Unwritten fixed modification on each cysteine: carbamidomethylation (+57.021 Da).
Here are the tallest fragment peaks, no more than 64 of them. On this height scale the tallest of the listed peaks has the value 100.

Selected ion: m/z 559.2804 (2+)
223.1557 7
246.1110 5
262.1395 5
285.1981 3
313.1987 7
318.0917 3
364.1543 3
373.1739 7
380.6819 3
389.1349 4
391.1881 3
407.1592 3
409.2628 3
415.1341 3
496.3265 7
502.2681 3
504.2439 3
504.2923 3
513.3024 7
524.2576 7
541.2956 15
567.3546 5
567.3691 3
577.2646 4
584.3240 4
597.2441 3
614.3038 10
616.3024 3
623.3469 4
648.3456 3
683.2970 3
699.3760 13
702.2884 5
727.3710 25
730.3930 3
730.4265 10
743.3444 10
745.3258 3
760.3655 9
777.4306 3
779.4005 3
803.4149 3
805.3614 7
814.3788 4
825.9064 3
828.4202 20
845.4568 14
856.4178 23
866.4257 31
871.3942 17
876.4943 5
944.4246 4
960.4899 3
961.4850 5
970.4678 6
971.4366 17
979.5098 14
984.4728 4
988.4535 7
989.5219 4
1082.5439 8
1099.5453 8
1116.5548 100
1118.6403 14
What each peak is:
| m/z | ion |
|---|---|
| 262.1395 | y2 |
| 285.1981 | a3 |
| 313.1987 | b3 |
| 373.1739 | y3-18 |
| 391.1881 | y3 |
| 513.3024 | a5 |
| 524.2576 | b5-17 |
| 541.2956 | b5 |
| 577.2646 | y4 |
| 699.3760 | a6 |
| 727.3710 | b6 |
| 805.3614 | y6 |
| 828.4202 | a7 |
| 856.4178 | b7 |
| 944.4246 | y7-17 |
| 971.4366 | b8 |
Call: GVRPMWEDK - 98%
Modifications: none | Matched intensity: 30% | Protein match: Eukaryotic translation initiation factor 4E (BJG266_LOCUS1411, A0A813NA26) | Observed mass: 1116.546 Da | Stretches of unproven order: G1-R3, P4-M5
Another precursor seems to contribute: HISFEEQVK (2+, m/z 558.79): b6 743.3444, y6 779.4005, y7 866.4257, b7 871.3942, b8 970.4678, y8 979.5098

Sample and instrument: The sample originates from Adineta vaga. Sample details: material: whole animal soluble protein extract. Protein cleavage by trypsin. The spectra were recorded on timsTOF Pro.